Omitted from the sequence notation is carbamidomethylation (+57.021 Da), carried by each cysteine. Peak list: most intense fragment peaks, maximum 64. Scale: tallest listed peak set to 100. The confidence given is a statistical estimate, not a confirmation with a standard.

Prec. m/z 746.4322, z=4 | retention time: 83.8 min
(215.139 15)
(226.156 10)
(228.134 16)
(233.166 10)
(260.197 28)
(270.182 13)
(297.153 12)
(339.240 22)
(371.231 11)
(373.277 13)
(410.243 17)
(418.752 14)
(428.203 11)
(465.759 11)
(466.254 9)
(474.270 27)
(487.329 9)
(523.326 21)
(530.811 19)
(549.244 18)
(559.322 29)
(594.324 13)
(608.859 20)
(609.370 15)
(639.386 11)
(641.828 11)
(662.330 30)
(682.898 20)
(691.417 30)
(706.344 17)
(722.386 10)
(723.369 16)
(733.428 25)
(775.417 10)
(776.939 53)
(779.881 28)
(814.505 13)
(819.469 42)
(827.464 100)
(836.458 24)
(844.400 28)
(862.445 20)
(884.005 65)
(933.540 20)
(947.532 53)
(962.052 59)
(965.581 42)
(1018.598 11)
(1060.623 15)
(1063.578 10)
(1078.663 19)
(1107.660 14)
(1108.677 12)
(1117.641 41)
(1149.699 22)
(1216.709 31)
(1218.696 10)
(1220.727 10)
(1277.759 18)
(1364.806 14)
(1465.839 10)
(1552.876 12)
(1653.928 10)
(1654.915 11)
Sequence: KPLPSPAQQLGVITSTSGAALHDILNILK
Est. probability: 99%
Modifications: none
Formula: C134H228N36O40
Calculated mass: 2981.6914 Da
Precursor mass error: +2.8 ppm
Share of listed intensity explained: 77%
Observed mass: 2981.700 Da
Marked peaks: 260.197 y2, 373.277 y3, 487.329 y4, 965.581 y8, 1078.663 y9, 1149.699 y10, 1220.727 y11, 1277.759 y12, 639.386 y12++, 1364.806 y13, 682.898 y13++, 1465.839 y14, 733.428 y14++, 1552.876 y15, 776.939 y15++, 1653.928 y16, 827.464 y16++, 884.005 y17++, 933.540 y18++, 962.052 y19++, 1018.598 y20++, 226.156 b2, 339.240 b3, 523.326 b5, 691.417 b7, 819.469 b8, 410.243 b8++, 947.532 b9, 474.270 b9++, 1060.623 b10, 530.811 b10++, 1117.641 b11, 559.322 b11++, 1216.709 b12, 608.859 b12++, 465.759 b9-NH3++, 215.139 int(IT), 228.134 int(LN), 270.182 int(LGV), 297.153 int(PAQ), 371.231 int(GVIT), 466.254 b9-NH3++ 13C, 609.370 b12++ 13C, 1654.915 y16 13C

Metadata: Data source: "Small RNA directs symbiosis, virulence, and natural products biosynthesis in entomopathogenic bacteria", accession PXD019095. Organism of origin: Photorhabdus laumondii. The sample was digested using trypsin. Acquisition was done on Q Exactive.